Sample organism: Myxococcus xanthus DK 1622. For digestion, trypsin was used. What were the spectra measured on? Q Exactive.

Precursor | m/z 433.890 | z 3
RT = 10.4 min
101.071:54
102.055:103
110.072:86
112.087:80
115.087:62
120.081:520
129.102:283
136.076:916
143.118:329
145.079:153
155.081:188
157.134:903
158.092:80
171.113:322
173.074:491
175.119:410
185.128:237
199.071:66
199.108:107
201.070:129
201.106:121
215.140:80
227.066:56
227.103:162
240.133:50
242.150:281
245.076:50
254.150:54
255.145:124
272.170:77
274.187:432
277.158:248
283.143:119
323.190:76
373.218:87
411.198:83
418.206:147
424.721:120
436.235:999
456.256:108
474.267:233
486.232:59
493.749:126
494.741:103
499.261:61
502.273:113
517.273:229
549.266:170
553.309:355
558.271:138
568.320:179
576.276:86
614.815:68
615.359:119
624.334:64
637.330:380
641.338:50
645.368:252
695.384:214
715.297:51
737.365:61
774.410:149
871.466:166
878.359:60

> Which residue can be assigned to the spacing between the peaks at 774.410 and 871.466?
Subtraction gives 97.056, which matches the residue mass of proline (P) (97.053).

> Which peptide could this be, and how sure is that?
ALEDPEKVNER
Conf.: 99%
Could also be: -

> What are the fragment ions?
102.055 → imm(E)
112.087 → imm(R-NH3)
157.134 → a2
158.092 → y1-NH3
175.119 → y1
185.128 → b2
323.190 → y5^2
418.206 → y3
436.235 → y7^2
493.749 → y8^2
499.261 → y4-H2O
517.273 → y4
549.266 → y9-H2O^2
558.271 → y9^2
614.815 → y10^2
645.368 → y5
774.410 → y6
871.466 → y7